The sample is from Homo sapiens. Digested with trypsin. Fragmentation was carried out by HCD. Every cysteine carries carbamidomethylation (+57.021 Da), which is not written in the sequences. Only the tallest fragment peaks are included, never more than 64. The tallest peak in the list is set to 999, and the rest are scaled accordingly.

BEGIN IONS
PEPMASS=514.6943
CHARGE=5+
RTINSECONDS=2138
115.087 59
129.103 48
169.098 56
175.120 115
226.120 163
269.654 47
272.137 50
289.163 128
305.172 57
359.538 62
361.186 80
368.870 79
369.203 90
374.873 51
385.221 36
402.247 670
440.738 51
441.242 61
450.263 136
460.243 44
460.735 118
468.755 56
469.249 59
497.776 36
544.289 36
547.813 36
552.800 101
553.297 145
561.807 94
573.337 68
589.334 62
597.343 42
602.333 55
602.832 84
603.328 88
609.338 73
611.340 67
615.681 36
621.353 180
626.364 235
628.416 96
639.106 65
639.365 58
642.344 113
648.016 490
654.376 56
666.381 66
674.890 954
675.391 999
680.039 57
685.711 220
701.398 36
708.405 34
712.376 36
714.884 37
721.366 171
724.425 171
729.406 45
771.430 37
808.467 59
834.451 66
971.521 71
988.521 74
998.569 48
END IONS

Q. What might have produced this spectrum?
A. {"QTQRSKPQPAVPPRPSADLILNR": "99%"}

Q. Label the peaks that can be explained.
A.
y1	175.120
y2	289.163
y3	402.247
y5	628.416
y9	998.569
y11^2	626.364
y12^2	674.890
y12^3	450.263
y13^2	724.425
y15^2	808.467
b6	729.406
b10^2	561.807
b10^3	374.873
b11^2	611.340
b18^2	971.521
b18^3	648.016
b19^3	685.711
y2-NH3	272.137
y3-NH3	385.221
y12-NH3^2	666.381
b6-NH3	712.376
b8-H2O^2	468.755
b8-NH3^2	469.249
b10-H2O^2	552.800
b10-NH3^2	553.297
b11-H2O^2	602.333
b11-NH3^2	602.832
int PA	169.098
int PQ	226.120
b11-NH3^2 13C	603.328
y12^2 13C	675.391